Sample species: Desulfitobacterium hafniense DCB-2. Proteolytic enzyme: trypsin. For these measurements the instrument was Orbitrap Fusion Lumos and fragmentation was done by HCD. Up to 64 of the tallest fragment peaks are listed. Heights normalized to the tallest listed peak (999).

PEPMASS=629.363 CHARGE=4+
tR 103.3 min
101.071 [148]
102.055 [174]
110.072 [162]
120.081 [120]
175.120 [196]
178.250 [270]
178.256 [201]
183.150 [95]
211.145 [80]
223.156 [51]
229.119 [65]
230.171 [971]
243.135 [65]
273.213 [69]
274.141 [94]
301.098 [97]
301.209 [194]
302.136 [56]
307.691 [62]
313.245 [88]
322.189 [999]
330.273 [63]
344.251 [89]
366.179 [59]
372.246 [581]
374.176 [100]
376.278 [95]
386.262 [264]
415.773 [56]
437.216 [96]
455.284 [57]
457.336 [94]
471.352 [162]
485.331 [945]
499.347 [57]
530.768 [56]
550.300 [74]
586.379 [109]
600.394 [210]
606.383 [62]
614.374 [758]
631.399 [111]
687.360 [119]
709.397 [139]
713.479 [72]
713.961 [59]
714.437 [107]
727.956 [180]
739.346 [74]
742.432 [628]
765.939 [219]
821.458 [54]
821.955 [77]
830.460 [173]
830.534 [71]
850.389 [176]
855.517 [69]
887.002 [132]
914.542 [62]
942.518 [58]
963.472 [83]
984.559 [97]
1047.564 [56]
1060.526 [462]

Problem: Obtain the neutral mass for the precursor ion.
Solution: 2513.423 Da [(m/z − 1.00728) × 4].

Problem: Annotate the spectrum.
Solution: 101.071 imm Q, 102.055 imm E, 110.072 imm H, 120.081 imm F, 175.120 y1+, 183.150 internal PI-CO, 211.145 internal PI, 229.119 internal LD, 230.171 intact tag, 243.135 internal LE, 273.213 a1+, 301.098 internal M(diox)H, 301.209 b1+, 322.189 y2+, 344.251 a2+, 366.179 internal HLD, 372.246 b2+, 374.176 internal PIM(diox), 437.216 y3+, 457.336 a3+, 471.352 internal LK(tmt), 485.331 b3+, 530.768 y8++, 550.300 y4+, 586.379 a4+, 600.394 internal ELK(tmt), 614.374 b4+, 687.360 y5+, 709.397 y9++, 713.479 internal LELK(tmt), 714.437 a5+, 727.956 b9++, 739.346 internal PIM(diox)HLD, 742.432 b5+, 765.939 y10++, 821.458 y11-H2O++, 821.955 y11-NH3++, 830.460 y11++, 850.389 y6+, 855.517 b6+, 887.002 y12++, 914.542 b12++, 942.518 y13-NH3++, 963.472 y7+, 984.559 b7+, 1060.526 y8+

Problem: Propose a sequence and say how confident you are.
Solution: (tmt)-AALEQLELK(tmt)PIM(diox)HLDFR (90%)

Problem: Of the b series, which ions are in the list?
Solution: b1, b2, b3, b4, b5, b6, b7, b9 and b12.